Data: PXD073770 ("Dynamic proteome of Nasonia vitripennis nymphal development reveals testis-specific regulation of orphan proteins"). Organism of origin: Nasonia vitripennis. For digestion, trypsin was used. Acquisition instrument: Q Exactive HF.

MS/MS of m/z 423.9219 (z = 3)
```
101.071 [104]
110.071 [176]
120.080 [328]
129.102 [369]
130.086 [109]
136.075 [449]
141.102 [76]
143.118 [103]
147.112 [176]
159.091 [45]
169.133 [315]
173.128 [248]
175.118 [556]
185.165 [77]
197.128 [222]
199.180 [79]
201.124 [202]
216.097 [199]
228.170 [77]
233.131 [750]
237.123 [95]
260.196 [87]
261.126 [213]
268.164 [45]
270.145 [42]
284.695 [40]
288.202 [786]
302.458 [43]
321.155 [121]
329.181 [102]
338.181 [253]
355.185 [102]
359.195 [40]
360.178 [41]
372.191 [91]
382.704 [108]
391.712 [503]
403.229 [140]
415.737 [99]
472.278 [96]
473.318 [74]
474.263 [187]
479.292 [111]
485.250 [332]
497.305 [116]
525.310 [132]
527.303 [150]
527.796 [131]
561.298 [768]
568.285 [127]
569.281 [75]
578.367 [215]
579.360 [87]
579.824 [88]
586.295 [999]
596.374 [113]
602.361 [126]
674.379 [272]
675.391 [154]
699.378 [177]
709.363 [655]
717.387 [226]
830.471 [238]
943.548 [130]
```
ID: VKTPAVLSADLR (very high, 99%)
Chemical formula: C56H100N16O17; Monoisotopic mass: 1268.7452 Da; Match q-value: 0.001; Neutral mass: 1268.744 Da; Stretches of unproven order: V1-K2, T3-A5
Explained peaks:
- 175.118: y1
- 228.170: b2
- 268.164: internal PAV
- 270.145: internal TPA
- 288.202: y2
- 329.181: y6-NH3++
- 403.229: y3
- 474.263: y4
- 479.292: b5-H2O
- 497.305: b5
- 561.298: y5
- 578.367: b6-H2O
- 596.374: b6
- 674.379: y6